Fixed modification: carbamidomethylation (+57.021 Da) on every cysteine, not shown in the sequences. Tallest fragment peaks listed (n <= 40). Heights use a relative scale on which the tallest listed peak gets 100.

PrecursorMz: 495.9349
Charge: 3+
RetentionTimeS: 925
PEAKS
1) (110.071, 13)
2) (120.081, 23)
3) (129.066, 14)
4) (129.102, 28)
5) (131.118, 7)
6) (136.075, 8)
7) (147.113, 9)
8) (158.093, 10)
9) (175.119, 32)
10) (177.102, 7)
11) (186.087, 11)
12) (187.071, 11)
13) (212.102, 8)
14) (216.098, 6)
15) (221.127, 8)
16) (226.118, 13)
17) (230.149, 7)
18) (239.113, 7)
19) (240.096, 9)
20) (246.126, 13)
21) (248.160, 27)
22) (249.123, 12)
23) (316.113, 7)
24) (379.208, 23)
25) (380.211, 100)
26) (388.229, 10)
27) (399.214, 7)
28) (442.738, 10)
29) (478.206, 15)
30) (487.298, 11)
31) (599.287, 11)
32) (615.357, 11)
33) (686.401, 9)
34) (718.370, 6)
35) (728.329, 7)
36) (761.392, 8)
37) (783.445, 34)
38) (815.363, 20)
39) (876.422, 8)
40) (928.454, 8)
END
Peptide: QQGFNKPAQVVNR
Match probability: 0.99
Could also be: nothing close
Chemical formula: C64H104N22O19
Mass error: -1.3 ppm
Backbone bonds with an ion: 5 of 12
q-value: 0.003
Observed mass: 1484.783 Da
Peptide ends: one end was not made by the enzyme
Stretches of unproven order: Q1-K6, P7-A8, V11-N12
Fragment ions: y1 = 175.12, y3 = 388.23, y4 = 487.30, y5 = 615.36, y7 = 783.45, y1-NH3 = 158.09, b2-H2O = 239.11, b2-NH3 = 240.10, immonium F = 120.08

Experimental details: Peptides were generated by digestion with trypsin. Instrument: Q Exactive (fragmentation by HCD).